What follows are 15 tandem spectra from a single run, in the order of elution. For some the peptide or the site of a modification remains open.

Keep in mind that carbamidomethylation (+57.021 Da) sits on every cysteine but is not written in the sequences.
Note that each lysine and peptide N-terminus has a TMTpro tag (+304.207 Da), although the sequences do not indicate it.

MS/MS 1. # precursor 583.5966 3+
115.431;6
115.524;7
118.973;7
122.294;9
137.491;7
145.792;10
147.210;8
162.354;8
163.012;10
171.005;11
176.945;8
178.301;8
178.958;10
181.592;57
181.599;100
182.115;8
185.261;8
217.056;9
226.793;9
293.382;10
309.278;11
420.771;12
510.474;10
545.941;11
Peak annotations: -
Hits: not identified
Neutral mass: 1747.768 Da

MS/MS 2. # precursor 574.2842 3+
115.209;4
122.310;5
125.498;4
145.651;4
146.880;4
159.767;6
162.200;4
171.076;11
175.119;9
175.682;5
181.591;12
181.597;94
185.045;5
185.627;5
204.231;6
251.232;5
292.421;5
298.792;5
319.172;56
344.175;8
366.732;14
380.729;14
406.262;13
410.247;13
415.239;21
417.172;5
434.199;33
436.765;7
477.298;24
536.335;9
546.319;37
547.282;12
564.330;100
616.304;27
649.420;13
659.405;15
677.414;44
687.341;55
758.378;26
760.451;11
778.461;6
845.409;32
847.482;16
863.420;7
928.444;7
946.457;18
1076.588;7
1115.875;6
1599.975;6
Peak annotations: y1 +R (175.119), y3 +GS (319.172), y4 +D (434.199), y5 +I (547.282), b1 +T (406.262), b2 +A (477.298), b3 +S (564.330), b4 +L (677.414), b5 +T (778.461), y4-NH3 (417.172), y6-H3PO4 (616.304), y7-H3PO4 (687.341), y7-H3PO4²⁺ (344.175), y8-H3PO4 (758.378), y9-H3PO4 (845.409), y10-H3PO4 (946.457), b3-H2O (546.319), b4-H2O (659.405), b5-H2O (760.451), b6-H2O (847.482), b9-H3PO4 (1076.588), a3 (536.335), a4 (649.420)
Hits:
* TASLTSAAS[Phospho]IDGSR - high
Precursor error: -3.3 ppm
Matched intensity: 67%
Neutral mass: 1719.831 Da

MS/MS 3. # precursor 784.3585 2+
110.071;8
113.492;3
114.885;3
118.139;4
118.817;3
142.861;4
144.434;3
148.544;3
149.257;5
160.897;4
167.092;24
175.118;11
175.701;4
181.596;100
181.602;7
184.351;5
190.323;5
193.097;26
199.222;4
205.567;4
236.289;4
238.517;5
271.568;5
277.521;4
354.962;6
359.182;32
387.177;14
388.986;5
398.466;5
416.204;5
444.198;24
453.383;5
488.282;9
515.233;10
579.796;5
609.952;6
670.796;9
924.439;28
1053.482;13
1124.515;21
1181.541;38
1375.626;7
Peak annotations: -
Hits: no reliable match
Neutral mass: 1566.702 Da

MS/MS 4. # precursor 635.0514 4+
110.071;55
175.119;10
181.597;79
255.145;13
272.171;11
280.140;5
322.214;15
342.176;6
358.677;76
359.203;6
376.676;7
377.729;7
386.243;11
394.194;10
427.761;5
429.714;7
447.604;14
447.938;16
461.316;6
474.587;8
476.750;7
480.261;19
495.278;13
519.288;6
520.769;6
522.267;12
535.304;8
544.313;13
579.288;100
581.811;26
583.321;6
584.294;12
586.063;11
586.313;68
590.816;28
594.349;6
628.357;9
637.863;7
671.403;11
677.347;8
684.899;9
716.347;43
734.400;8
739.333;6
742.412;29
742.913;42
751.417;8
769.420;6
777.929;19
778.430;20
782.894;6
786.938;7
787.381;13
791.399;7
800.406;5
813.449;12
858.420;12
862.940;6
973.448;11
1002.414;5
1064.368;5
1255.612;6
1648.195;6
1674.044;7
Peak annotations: y1 +R (175.119), y2 +P (272.171), y3 +S (359.203), y4 +Y (522.267), y5 +G (579.288), y6 +H (716.347), y6²⁺ (358.677), y7 +A (787.381), y7²⁺ (394.194), y8 +A (858.420), y8²⁺ (429.714), y9 +D (973.448), b1 +R (461.316), y2-NH3 (255.145), y3-NH3 (342.176), y12-NH3 (1255.612), b3-H3PO4²⁺ (322.214), b4-H3PO4²⁺ (386.243), b5-H3PO4²⁺ (476.750), b7-H3PO4²⁺ (584.294), b9-H3PO4²⁺ (677.347), b11-H3PO4²⁺ (791.399), AAH internal (280.140), H immonium (110.071)
Hits:
* RIS[Phospho]QT[Phospho]SQVSIDAAHGYSPR - medium
* RIS[Phospho]QTS[Phospho]QVSIDAAHGYSPR - very low
* RIS[Phospho]QTSQVS[Phospho]IDAAHGYSPR - very low
Neutral mass: 2536.176 Da

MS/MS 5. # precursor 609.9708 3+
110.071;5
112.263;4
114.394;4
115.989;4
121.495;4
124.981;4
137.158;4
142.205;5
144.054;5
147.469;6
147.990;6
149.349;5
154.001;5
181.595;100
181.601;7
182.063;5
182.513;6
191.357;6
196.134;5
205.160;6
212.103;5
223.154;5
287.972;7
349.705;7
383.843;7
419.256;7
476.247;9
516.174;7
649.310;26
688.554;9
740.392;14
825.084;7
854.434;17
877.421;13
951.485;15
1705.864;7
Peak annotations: y7 (877.421), b6 (951.485)
Hits:
* GSEELMCLSGERR - low
Neutral mass: 1826.891 Da

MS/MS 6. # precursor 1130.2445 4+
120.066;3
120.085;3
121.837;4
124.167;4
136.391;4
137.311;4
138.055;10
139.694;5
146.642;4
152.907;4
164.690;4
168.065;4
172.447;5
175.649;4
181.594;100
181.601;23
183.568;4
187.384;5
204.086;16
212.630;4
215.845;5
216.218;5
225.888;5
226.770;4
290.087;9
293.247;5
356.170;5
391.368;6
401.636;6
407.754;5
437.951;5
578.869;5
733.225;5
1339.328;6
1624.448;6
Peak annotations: -
Hits: unknown
Neutral mass: 4516.949 Da

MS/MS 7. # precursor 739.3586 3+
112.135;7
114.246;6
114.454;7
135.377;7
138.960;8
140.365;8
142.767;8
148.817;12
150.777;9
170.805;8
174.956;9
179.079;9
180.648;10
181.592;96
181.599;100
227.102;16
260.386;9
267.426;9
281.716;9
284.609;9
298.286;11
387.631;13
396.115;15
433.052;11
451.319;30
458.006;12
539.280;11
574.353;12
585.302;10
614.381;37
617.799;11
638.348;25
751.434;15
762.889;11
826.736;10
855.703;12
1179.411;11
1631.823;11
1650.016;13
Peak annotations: y1 +K (451.319), y2 +Y (614.381), b2 +SM[Oxidation] (539.280), b3 +V (638.348), b4 +L (751.434), b3-CH4SO (574.353)
Hits:
* SM[Oxidation]VLDDDS[Phospho]PEIYK - fairly high
Precursor error: -3.5 ppm
Matched intensity: 20%
Neutral mass: 2215.054 Da

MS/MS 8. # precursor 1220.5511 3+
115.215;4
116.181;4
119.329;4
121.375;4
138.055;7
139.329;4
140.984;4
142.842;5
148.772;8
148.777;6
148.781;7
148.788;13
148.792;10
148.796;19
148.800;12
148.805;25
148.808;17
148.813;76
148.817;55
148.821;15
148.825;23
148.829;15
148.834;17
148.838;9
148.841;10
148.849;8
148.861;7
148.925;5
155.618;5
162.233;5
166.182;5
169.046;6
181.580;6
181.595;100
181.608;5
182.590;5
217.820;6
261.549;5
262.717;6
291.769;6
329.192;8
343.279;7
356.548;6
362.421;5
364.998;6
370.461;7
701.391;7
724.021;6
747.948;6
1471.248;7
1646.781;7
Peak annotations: -
Hits: none found
Neutral mass: 3658.631 Da

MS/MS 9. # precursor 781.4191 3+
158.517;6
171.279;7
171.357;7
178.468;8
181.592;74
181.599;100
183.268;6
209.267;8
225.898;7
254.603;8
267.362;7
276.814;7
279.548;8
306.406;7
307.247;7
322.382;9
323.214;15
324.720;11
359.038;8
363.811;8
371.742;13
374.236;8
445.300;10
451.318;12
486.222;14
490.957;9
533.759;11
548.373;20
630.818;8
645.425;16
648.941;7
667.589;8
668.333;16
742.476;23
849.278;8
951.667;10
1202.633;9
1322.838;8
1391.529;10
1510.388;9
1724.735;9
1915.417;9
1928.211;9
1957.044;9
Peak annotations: y1 +K (451.318), y2 +P (548.373), y3 +P (645.425), y3²⁺ (323.214), y4 +P (742.476), y4²⁺ (371.742), b3 +S[Phospho]PV (668.333)
Hits:
* S[Phospho]PVSDTLSGALTSPPPK - fairly high
Precursor error: -3.1 ppm
Matched intensity: 20%
Neutral mass: 2341.235 Da

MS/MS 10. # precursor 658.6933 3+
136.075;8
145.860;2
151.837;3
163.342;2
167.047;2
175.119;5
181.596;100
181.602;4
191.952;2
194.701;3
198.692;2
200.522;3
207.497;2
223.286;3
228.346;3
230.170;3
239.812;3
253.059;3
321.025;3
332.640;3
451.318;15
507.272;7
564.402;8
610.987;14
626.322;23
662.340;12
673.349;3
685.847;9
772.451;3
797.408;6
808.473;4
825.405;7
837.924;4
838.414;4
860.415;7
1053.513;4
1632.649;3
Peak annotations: y1 +K (451.318), y2 +L (564.402), y4 +DE (808.473), b4 (662.340), b5 +Y (825.405), b7 +ID (1053.513), a5 (797.408), Y immonium (136.075)
Hits:
* NADGYIDLDELK - fairly high
Precursor error: -1.1 ppm
Matched intensity: 21%
Neutral mass: 1973.058 Da

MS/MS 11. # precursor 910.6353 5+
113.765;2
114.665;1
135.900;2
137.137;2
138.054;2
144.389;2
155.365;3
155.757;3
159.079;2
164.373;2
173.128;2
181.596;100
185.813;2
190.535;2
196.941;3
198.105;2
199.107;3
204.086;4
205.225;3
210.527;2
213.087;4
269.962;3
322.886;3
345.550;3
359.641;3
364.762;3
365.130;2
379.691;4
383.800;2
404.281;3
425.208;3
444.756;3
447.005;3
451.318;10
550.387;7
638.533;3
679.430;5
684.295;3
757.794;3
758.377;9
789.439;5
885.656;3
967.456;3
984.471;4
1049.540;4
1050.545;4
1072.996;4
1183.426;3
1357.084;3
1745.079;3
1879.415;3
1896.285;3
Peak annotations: y1 +K (451.318), y2 +V (550.387), y3 +E (679.430), b1 +V (404.281), b5 (789.439)
Hits:
* VQGEAVSNIQENTQT[Phospho]PTVQEESEEEEVDETGVEVK - very low
* VQGEAVS[Phospho]NIQENTQTPTVQEESEEEEVDETGVEVK - very low
* VQGEAVSNIQENTQTPTVQEESEEEEVDET[Phospho]GVEVK - very low
* VQGEAVSNIQENTQTPTVQEES[Phospho]EEEEVDETGVEVK - very low
Neutral mass: 4548.140 Da

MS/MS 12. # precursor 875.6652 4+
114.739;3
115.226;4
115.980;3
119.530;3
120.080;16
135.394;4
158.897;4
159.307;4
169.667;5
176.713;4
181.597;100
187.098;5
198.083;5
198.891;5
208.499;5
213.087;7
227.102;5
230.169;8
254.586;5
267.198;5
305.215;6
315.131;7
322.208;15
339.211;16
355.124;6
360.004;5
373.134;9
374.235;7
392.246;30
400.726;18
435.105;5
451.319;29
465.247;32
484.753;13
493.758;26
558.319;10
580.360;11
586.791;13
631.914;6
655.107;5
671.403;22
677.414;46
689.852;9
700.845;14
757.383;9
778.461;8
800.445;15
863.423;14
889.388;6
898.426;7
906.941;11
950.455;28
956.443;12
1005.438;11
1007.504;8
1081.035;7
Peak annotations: -
Hits: none found
Neutral mass: 3498.632 Da

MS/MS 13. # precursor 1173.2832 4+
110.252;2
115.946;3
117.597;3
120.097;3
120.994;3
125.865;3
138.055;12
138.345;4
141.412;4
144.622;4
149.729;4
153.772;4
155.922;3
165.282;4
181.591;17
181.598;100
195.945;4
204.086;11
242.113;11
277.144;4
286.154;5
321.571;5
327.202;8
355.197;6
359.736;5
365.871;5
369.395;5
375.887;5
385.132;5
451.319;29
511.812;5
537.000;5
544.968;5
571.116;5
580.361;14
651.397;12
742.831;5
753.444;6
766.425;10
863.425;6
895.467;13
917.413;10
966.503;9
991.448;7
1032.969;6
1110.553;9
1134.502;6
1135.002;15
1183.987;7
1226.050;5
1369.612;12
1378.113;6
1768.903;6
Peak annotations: y1 +K (451.319), y2 +E (580.361), y3 +A (651.397), y4 +D (766.425), y5 +E (895.467), y6 +A (966.503), y8 +GS (1110.553), b13-H3PO4²⁺ (917.413), b17-H3PO4²⁺ (1134.502), b22-H3PO4²⁺ (1378.113), PSG internal (242.113), LPSG internal (355.197), b17-H3PO4²⁺ 13C (1135.002)
Hits:
* LEDQMQEDREEGS[Phospho]FTEGLSEASLPSGLMEGSAEDAEK - medium
Neutral mass: 4689.104 Da

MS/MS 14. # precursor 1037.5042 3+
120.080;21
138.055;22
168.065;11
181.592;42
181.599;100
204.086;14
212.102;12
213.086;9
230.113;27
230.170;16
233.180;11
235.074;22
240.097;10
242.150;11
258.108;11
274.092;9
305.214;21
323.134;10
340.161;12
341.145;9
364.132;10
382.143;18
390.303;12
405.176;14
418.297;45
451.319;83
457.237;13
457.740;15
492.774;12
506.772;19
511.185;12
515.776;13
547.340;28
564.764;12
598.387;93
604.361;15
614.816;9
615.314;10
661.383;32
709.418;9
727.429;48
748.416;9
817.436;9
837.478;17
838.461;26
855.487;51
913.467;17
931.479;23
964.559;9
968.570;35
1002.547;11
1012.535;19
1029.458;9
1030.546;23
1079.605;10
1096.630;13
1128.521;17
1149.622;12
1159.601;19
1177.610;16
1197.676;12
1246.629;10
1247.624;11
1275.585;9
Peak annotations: y1 +K (451.319), y2 +F (598.387), y3 +E (727.429), y4 +Q (855.487), y5 +I (968.570), y6 +Q (1096.630), y7 +T (1197.676), b1 +I (418.297), b2 +E (547.340), b3 +G (604.361), b4 +G (661.383), b5 +S (748.416), b7 +S[Phospho]N (1029.458), b8 +V (1128.521), b9 +F (1275.585), y3-H2O (709.418), y4-H2O (837.478), y4-NH3 (838.461), y6-NH3 (1079.605), b6-H3PO4 (817.436), b7-H3PO4 (931.479), b8-H3PO4 (1030.546), b9-H3PO4 (1177.610), a1 (390.303), QT-H2O internal (212.102), QT internal (230.113), SM[Oxidation] internal (235.074), EQ-H2O internal (240.097), QI internal (242.150), EQ internal (258.108), FSM[Oxidation]-H2O internal (364.132), FSM[Oxidation] internal (382.143), FEQ internal (405.176), SM[Oxidation]FE internal (511.185), F immonium (120.080), tag ion (305.214)
Hits:
* IEGGSS[Phospho]NVFSM[Oxidation]FEQTQIQEFK - fairly high
* IEGGS[Phospho]SNVFSM[Oxidation]FEQTQIQEFK - very low
Precursor error: -1.8 ppm
Matched intensity: 64%
Neutral mass: 3109.491 Da

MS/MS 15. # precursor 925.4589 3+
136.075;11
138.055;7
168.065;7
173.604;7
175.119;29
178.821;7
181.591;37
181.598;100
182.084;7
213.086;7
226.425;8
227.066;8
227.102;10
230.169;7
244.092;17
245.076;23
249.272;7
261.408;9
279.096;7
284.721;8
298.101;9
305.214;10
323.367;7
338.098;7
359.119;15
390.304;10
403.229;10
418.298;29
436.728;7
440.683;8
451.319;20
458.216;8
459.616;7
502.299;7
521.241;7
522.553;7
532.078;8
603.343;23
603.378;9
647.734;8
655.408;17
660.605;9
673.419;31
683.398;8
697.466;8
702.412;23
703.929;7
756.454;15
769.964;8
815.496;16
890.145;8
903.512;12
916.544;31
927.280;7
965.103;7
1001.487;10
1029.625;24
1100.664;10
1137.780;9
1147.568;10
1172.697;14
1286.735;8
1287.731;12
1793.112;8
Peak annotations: y1 +R (175.119), y3 +LD (403.229), y4 +V (502.299), y5 +T (603.343), y6 +V (702.412), y7 +I (815.496), y8 +T (916.544), y9 +L (1029.625), y10 +A (1100.664), y12 +DA (1286.735), b1 +L (418.298), b6 (1001.487), b4-H3PO4 (673.419), b6-H3PO4 (903.512), b8-H3PO4 (1147.568), a1 (390.304), DQD internal (359.119), tag ion (305.214), y12 13C (1287.731)
Hits:
* LSS[Phospho]VTEDEDQDAALTIVTVLDR - low
* LS[Phospho]SVTEDEDQDAALTIVTVLDR - low
* LSSVT[Phospho]EDEDQDAALTIVTVLDR - very low
Neutral mass: 2773.355 Da

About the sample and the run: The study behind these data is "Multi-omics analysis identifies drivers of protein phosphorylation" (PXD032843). Sampled organism(s): Mus musculus. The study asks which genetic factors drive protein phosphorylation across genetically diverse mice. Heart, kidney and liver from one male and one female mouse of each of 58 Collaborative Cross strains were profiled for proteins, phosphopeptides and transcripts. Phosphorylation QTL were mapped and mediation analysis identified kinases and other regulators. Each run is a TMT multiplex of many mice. The proteins underwent trypsin digestion. Frag. method: HCD.